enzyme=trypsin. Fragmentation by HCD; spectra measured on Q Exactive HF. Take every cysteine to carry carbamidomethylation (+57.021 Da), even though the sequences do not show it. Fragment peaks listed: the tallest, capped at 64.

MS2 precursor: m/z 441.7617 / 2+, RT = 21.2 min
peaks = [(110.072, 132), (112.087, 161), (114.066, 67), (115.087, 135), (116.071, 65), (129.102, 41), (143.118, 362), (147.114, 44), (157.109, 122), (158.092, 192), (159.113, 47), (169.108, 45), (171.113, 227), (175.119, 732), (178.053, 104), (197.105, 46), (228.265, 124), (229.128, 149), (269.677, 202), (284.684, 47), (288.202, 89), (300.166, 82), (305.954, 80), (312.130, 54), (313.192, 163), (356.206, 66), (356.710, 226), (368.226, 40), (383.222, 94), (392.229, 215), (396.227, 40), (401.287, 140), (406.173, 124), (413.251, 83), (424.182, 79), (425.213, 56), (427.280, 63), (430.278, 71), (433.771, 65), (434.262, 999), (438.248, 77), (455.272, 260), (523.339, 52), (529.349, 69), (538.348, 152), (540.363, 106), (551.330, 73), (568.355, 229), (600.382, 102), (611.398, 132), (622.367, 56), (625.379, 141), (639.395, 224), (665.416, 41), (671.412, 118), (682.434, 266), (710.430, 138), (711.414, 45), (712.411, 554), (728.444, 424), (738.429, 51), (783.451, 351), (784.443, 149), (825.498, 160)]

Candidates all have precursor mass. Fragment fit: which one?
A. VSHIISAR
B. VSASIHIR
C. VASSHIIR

C, sequence VASSHIIR. Count the b and y ions that match: 3 for A, 8 for B and 12 for C.

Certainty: 99%
Assigned peaks: y1 175.119; y2 288.202; y3 401.287; y4 538.348; y4^2+ 269.677; y5 625.379; y5^2+ 313.192; y6 712.411; y6^2+ 356.710; y7 783.451; y7^2+ 392.229; b2 171.113; y1-H2O 157.109; y1-NH3 158.092; y7-H2O^2+ 383.222; a2 143.118; internal-SSH 312.130; internal-SSHI 425.213; H immonium 110.072; R-NH3 immonium 112.087